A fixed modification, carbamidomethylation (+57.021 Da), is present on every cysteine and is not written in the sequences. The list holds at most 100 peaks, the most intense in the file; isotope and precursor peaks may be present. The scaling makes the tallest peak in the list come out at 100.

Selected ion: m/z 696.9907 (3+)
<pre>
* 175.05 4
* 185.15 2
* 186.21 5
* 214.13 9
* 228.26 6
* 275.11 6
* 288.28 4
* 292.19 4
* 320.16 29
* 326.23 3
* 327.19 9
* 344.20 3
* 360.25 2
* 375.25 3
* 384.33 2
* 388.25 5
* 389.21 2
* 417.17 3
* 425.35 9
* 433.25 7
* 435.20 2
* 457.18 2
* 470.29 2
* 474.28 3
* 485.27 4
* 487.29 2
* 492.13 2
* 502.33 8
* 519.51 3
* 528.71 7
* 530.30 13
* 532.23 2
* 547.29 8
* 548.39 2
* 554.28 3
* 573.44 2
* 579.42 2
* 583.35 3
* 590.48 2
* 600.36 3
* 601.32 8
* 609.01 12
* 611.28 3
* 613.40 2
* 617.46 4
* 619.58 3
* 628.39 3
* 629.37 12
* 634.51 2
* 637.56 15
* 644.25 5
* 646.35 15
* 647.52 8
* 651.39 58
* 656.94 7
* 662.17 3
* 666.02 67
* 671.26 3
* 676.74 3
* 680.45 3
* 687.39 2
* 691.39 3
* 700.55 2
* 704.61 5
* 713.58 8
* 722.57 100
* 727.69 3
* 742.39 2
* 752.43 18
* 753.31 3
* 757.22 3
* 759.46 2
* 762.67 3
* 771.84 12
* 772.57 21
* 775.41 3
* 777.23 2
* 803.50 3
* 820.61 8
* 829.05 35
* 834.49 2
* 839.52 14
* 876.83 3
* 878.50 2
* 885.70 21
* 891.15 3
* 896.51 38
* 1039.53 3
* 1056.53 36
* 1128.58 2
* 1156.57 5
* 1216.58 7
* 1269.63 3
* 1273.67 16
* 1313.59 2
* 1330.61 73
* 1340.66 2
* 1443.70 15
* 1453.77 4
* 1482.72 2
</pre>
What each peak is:
| m/z | ion |
|---|---|
| 288.28 | y2 |
| 292.19 | a3 |
| 320.16 | b3 |
| 326.23 | y5++ |
| 425.35 | y3 |
| 433.25 | b4 |
| 530.30 | b5-NH3 |
| 547.29 | b5 |
| 548.39 | b5 isotope |
| 554.28 | y4 |
| 609.01 | y10++ |
| 629.37 | b6-NH3 |
| 637.56 | y11++ |
| 646.35 | b6 |
| 647.52 | b6 isotope |
| 651.39 | y5 |
| 666.02 | y12++ |
| 713.58 | y13-H2O++ |
| 722.57 | y13++ |
| 742.39 | b7-NH3 |
| 752.43 | y6 |
| 753.31 | y6 isotope |
| 759.46 | b7 |
| 771.84 | y14++ |
| 829.05 | y15++ |
| 839.52 | y7 |
| 878.50 | y8-H2O |
| 885.70 | y16++ |
| 896.51 | y8 |
| 1039.53 | y9-NH3 |
| 1056.53 | y9 |
| 1216.58 | y10 |
| 1273.67 | y11 |
| 1313.59 | y12-NH3 |
| 1330.61 | y12 |
| 1443.70 | y13 |
Suggested sequence: DGFLNVIGGCCGSTPEHIR
Reliability: 99%
PTMs: only the fixed ones; Elemental formula: C87H137N27O29S2; Calculated mass: 2087.9517 Da; Cleavages seen: 15 of 18; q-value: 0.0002; Precursor neutral mass: 2087.950 Da

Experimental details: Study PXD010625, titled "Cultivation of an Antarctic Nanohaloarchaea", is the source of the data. The sample: run type: fraction series; organism: Candidatus Nanohaloarchaeum antarcticus with Halorubrum lacusprofundi (enrichment co-culture); material: cells (whole cell protein extract); extract: SDS-PAGE gel slice, in-gel trypsin digest; fraction: gel slice 95-175 kDa. The enzyme used for digestion was trypsin. Tandem mass spectra were obtained on Orbitrap Fusion Lumos. Fragment tolerance: 0.5 m/z.